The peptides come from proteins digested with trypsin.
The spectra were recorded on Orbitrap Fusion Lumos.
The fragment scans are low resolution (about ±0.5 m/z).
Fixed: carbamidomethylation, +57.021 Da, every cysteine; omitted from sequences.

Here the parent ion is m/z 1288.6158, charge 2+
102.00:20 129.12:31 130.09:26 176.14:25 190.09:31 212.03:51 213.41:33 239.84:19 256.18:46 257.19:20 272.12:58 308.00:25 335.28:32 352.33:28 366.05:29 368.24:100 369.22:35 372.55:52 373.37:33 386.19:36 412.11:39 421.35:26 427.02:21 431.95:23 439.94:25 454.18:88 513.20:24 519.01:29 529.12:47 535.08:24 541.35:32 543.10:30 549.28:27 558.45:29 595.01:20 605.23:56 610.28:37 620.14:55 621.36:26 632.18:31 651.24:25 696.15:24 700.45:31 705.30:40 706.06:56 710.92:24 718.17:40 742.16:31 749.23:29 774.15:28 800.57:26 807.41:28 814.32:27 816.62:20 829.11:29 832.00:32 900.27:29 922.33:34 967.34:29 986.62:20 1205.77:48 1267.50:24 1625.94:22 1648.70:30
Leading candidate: (-17.03)-QQQPSASQSCISILVCTGVYNPR [highly likely]
Monoisotopic mass: 2575.2159 Da; Mass error: +0.4 ppm; Explained intensity: 20%; Bonds covered: 5 of 22; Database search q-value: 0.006; Precursor neutral mass: 2575.217 Da; Stretches of unproven order: Q1-Q2, Q3-T17, G18-V19, P22-R23
Fragment assignments:
mz,ion
368.24,b3 or y3-H2O
272.12,y2
605.23,b6-H2O
212.03,a2
705.30,y6
386.19,y3
549.28,y4
1267.50,b12-H2O
535.08,b5-NH3
239.84,b2